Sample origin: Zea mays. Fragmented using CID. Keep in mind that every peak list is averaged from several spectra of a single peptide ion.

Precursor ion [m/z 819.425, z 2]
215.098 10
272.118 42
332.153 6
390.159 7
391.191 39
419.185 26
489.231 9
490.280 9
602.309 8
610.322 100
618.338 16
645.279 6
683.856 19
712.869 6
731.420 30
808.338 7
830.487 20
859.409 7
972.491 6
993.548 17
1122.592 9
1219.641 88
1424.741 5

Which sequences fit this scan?
DVGFPEYVLQEITK (0.99)

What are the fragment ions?
215.098	b2
272.118	b3
390.159	int(PEY)
391.191	a4
419.185	b4
489.231	int(PEYV)
490.280	y4
602.309	int(PEYVL)
610.322	y10(2+)
618.338	y5
645.279	b6
683.856	y11(2+)
731.420	y6
808.338	b7
830.487	y7
993.548	y8
1122.592	y9
1219.641	y10

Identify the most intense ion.
Identity of m/z 610.322: y10(2+) - the last 10 residues (PEYVLQEITK), charge 2+.

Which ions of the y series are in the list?
y4, y5, y6, y7, y8, y9, y10 and y11.

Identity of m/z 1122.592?
m/z 1122.592 is y9: the last 9 residues (EYVLQEITK), charge 1+.